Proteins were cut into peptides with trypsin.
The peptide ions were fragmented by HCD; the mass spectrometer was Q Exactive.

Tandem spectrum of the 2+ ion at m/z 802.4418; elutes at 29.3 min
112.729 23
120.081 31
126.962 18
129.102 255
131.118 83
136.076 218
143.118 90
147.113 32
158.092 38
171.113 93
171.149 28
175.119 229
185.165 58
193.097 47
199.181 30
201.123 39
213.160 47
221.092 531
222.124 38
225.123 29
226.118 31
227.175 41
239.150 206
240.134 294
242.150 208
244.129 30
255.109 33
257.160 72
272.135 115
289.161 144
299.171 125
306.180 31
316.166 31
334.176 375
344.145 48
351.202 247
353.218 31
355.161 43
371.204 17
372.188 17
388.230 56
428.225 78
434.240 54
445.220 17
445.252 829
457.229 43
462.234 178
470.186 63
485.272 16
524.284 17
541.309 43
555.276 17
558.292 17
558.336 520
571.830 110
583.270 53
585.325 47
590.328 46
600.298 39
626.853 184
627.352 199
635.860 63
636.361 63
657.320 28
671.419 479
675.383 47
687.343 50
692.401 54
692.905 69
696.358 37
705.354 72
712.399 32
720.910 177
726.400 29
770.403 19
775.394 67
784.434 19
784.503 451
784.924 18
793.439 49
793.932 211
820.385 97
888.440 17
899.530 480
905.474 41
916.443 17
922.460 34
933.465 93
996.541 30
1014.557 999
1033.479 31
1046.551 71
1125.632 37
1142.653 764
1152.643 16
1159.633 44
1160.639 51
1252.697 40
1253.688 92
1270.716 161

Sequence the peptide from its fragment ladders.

Neutral mass 1602.869 Da (precursor m/z 802.4418, 2+).

y series from the C-terminal end, starting value H2O + H+ (19.018):
y1 175.119: +156.101 = R
y2 289.161: +114.042 = N
y3 388.230: +99.069 = V
y4 445.252: +57.022 = G
y5 558.336: +113.084 = L/I
y6 671.419: +113.083 = L/I
y7 784.503: +113.084 = L/I
y8 899.530: +115.027 = D
y9 1014.557: +115.027 = D
y10 1142.653: +128.096 = K
y11 1270.716: +128.063 = Q
Last y ion to MH+: 333.16 = a gap, perhaps F + W

Take a proton (1.007) as the start and read the b series from the N-terminus:
b2 221.092: +220.085 = a gap, perhaps G + Y
b3 334.176: +113.084 = L/I
b4 462.234: +128.058 = Q
b5 590.328: +128.094 = K
b6 705.354: +115.026 = D
b7 820.385: +115.031 = D
b8 933.465: +113.080 = L/I
b9 1046.551: +113.086 = L/I
b10 1159.633: +113.082 = L/I

Reading, N- to C-terminus: [220.085 Da]LQKDDLLLGVNR (unresolved stretches are given as masses). Leu and Ile weigh the same, so both are written L.

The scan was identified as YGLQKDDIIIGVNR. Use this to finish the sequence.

Gap 220.085 -> YG (220.085)
Calculated mass 1602.873 Da; observed 1602.869 Da.

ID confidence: 0.99
What each peak is: 136.08 imm. Y, 143.12 int(GL-CO), 158.09 y1-NH3, 171.11 int(GL), 175.12 y1, 193.10 a2, 199.18 int(II-CO), 221.09 b2, 227.18 int(II), 242.15 int(LQ), 244.13 int(KD), 257.16 int(QK), 272.14 y2-NH3, 289.16 y2, 299.17 int(GLQ), 306.18 a3, 316.17 b3-H2O, 334.18 b3, 344.15 int(DDI), 371.20 y3-NH3, 372.19 int(QKD), 388.23 y3, 428.23 y4-NH3, 434.24 a4, 445.25 y4, 457.23 int(DDII), 462.23 b4, 485.27 int(LQKD), 541.31 y5-NH3, 558.34 y5, 571.83 y10^2, 590.33 b5, 626.85 y11-H2O^2, 627.35 y11-NH3^2, 635.86 y11^2, 636.36 y11^2 M+1, 671.42 y6, 687.34 b6-H2O, 692.40 y12^2, 692.91 y12^2 M+1, 705.35 b6, 712.40 y13-NH3^2, 720.91 y13^2, 784.50 y7, 793.44 parent-H2O^2, 793.93 parent-NH3^2, 820.39 b7, 899.53 y8, 905.47 a8, 916.44 b8-NH3, 933.47 b8, 996.54 y9-H2O, 1014.56 y9, 1046.55 b9, 1125.63 y10-NH3, 1142.65 y10, 1159.63 b10, 1160.64 b10 M+1, 1252.70 y11-H2O, 1253.69 y11-NH3, 1270.72 y11